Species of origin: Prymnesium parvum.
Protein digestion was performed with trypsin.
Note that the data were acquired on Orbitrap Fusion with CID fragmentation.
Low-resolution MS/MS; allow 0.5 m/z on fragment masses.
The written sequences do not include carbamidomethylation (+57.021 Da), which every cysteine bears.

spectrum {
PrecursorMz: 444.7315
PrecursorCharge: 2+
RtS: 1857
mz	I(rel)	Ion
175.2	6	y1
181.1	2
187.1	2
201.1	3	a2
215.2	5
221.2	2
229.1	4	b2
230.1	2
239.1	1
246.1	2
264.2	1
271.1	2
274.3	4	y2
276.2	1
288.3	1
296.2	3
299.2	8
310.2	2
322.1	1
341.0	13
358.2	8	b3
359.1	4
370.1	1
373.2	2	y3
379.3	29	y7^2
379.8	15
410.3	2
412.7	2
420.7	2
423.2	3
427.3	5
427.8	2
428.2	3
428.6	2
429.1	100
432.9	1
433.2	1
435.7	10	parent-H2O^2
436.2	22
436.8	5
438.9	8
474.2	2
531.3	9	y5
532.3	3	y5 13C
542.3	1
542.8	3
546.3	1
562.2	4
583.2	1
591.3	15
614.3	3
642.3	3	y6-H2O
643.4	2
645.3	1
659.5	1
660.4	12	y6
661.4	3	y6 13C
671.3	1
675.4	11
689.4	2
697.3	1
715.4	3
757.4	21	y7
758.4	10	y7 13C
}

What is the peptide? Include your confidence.
#1 MPEGTVVR, 99%

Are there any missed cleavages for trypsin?
None present.

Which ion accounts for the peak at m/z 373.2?
The peak at m/z 373.2 comes from y3, that is, the last 3 residues (VVR), charge 1+.